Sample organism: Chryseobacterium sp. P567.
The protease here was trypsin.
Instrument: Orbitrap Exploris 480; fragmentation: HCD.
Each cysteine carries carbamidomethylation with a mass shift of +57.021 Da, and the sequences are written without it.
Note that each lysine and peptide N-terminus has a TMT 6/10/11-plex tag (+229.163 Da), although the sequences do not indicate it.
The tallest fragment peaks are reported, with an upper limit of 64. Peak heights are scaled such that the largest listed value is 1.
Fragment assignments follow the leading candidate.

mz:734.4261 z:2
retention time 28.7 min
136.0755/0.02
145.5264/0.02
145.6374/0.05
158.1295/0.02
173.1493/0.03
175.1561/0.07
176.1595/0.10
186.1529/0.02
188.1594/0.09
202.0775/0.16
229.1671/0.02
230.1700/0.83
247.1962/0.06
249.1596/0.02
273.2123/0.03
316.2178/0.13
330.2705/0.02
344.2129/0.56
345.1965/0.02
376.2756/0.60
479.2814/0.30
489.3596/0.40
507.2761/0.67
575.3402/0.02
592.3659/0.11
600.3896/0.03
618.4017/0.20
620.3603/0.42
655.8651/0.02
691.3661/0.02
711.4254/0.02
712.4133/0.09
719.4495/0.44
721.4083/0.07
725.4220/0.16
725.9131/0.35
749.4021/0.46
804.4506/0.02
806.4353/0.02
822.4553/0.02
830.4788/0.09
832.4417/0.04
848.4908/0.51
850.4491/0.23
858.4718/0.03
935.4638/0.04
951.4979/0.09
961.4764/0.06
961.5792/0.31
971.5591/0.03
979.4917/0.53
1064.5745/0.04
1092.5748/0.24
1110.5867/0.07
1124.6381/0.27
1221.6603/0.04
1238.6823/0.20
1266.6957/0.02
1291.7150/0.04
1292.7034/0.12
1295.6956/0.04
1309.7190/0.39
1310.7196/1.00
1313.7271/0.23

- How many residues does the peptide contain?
  It has 8 residues.

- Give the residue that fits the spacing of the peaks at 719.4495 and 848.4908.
  Taking the difference yields 129.0413, in agreement with glutamate (E), residue mass 129.0426.

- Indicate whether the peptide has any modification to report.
  Nope.

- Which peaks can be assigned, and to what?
  376.2756: y1
489.3596: y2
618.4017: y3
719.4495: y4
848.4908: y5
961.5792: y6
1124.6381: y7
344.2129: b1
507.2761: b2
620.3603: b3
749.4021: b4
850.4491: b5
979.4917: b6
1092.5748: b7
600.3896: y3-H2O
830.4788: y5-H2O
832.4417: b5-H2O
961.4764: b6-H2O
316.2178: a1
479.2814: a2
592.3659: a3
721.4083: a4
822.4553: a5
951.4979: a6
1064.5745: a7
725.4220: precursor-H2O^2+
725.9131: precursor-NH3^2+
136.0755: Y immonium
230.1700: intact tag

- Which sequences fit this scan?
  {"NYIETEIK": "firm, 99%"}

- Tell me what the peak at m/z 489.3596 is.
  Assignment for m/z 489.3596: y2, i.e. the last 2 residues (IK), charge 1+.

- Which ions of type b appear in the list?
  b1, b2, b3, b4, b5, b6 and b7.